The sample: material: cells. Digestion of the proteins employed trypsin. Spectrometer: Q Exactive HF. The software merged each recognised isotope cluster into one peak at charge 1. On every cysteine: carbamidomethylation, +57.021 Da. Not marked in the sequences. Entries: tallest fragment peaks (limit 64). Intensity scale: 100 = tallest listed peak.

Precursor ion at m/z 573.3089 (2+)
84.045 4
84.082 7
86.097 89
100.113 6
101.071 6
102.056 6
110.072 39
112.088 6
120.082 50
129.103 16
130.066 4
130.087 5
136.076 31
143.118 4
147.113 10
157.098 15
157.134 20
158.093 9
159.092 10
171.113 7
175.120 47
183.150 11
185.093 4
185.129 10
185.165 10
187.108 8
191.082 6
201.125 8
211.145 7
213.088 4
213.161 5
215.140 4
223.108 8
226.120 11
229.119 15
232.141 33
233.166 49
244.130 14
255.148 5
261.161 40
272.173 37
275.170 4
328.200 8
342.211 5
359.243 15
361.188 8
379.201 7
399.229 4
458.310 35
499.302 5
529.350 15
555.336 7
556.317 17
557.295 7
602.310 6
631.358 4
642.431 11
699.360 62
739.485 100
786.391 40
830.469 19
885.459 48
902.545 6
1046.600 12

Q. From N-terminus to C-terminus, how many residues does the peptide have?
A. Residue count: 10.

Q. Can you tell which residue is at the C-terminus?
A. Arginine, symbol R.

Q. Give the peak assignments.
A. y1 = 175.120, y2 = 272.173, y5 = 602.310, y6 = 699.360, y7 = 786.391, y8 = 885.459, b2 = 261.161, y1-NH3 = 158.093, y2-NH3 = 255.148, a2 = 233.166, int SP-CO = 157.098, int SP = 185.093, int LV-CO = 185.165, int VS = 187.108, int LV = 213.161, immonium L/I = 86.097, immonium R-NH3 = 112.088, immonium F = 120.082, immonium W = 159.092

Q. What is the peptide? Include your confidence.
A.
- FLVSPGWSPR [99%]